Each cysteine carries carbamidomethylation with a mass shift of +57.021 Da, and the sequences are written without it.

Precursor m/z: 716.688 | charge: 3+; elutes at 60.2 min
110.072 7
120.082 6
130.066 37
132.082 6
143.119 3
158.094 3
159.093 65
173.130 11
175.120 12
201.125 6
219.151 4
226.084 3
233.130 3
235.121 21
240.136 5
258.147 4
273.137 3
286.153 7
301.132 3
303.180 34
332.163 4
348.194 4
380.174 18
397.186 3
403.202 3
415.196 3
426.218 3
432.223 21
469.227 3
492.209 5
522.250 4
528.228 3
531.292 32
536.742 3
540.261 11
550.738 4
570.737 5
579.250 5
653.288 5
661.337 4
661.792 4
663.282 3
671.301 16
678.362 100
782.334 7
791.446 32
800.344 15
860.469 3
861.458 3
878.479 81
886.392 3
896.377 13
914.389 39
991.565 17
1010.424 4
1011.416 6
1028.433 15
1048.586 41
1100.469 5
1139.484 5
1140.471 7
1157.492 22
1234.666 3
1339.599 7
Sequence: HPYAAMENWGLSIFVEQR
Confidence in the match: 0.99
Elemental formula: C98H142N26O27S; Monoisotopic mass: 2147.0258 Da; Bonds covered: 15 of 17; Protein match: Thyrotropin-releasing hormone-degrading ectoenzyme (TRHDE, Q9UKU6); Species: Homo sapiens
Ions assigned: 175.120 y1 | 303.180 y2 | 432.223 y3 | 531.292 y4 | 678.362 y5 | 791.446 y6 | 878.479 y7 | 991.565 y8 | 1048.586 y9 | 1234.666 y10 | 235.121 b2 | 469.227 b4 | 540.261 b5 | 671.301 b6 | 800.344 b7 | 914.389 b8 | 1100.469 b9 | 550.738 b9++ | 1157.492 b10 | 579.250 b10++ | 158.094 y1-NH3 | 286.153 y2-NH3 | 415.196 y3-NH3 | 661.337 y5-NH3 | 860.469 y7-H2O | 861.458 y7-NH3 | 380.174 b3-H2O | 522.250 b5-H2O | 653.288 b6-H2O | 782.334 b7-H2O | 896.377 b8-H2O | 1139.484 b10-H2O | 1140.471 b10-NH3 | 570.737 b10-NH3++ | 1339.599 b12-H2O | 886.392 a8 | 173.130 internal LS-CO | 201.125 internal LS | 240.136 internal GLS-H2O | 258.147 internal GLS | 273.137 internal NW-CO | 301.132 internal NW | 332.163 internal PYA | 348.194 internal SIF | 403.202 internal PYAA | 663.282 internal PYAAME | 110.072 Imm-H | 120.082 Imm-F | 159.093 Imm-W

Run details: The biological source of the sample is Homo sapiens. Digestion enzyme: trypsin. Ion dissociation was performed by HCD.